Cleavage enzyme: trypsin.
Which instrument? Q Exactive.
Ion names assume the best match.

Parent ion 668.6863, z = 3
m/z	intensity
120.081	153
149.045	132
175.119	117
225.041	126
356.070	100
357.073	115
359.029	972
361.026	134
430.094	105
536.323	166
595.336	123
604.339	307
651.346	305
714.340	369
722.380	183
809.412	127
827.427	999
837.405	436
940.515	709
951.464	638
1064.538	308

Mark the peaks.
y1 at 175.12, y4 at 536.32, y5 at 651.35, y6 at 722.38, y7 at 837.41, y8 at 951.46, y9 at 1064.54, b6 at 714.34, b7 at 827.43, b8 at 940.52, b7-H2O at 809.41, imm. F at 120.08

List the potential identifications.
EADRELIILNDADFTLR (prob. 99%)

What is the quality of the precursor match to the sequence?
The m/z should be 668.6847 in theory, so the error is +2.3 ppm.

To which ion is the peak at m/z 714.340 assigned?
m/z 714.340: b6, the first 6 residues (EADREL), charge 1+.

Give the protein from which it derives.
Lipoprotein-releasing system ATP-binding protein LolD (lolD, Q57DS9), residues 18 to 34.